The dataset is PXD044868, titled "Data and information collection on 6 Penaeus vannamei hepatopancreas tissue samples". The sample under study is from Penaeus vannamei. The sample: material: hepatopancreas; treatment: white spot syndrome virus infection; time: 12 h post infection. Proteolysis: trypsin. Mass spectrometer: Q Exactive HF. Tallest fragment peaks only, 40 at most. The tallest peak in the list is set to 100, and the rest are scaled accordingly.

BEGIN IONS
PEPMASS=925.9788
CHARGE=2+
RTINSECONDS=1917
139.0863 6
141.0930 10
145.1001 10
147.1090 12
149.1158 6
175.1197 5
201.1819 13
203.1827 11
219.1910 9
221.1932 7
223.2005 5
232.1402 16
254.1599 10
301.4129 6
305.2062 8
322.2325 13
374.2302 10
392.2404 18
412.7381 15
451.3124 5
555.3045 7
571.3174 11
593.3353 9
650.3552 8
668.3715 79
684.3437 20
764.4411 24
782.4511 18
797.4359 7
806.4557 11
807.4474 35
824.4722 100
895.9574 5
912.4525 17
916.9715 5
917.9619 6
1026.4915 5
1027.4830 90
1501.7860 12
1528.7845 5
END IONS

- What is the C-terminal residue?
  Arginine, written R.

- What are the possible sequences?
  [iTRAQ8plex]-SYEIDDPRPLEGR
Certainty: 99%

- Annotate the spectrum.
  824.4722 → y7
1027.4830 → b6
807.4474 → y7-NH3
684.3437 → b3
392.2404 → b1
912.4525 → b5
232.1402 → y2
412.7381 → y7^2+
571.3174 → y5
806.4557 → y7-H2O
254.1599 → internal PR
593.3353 → internal PRPLE
650.3552 → internal PRPLEG
797.4359 → b4
555.3045 → b2
916.9715 → precursor-H2O^2+
175.1197 → y1

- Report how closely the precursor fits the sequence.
  The calculated m/z is 925.9811, so the error is -2.5 ppm.

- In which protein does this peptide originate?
  Adipocyte plasma membrane-associated protein (C7M84_014195, A0A3R7SMT7), residues 38 to 50.

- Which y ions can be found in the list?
  y1, y2, y5 and y7.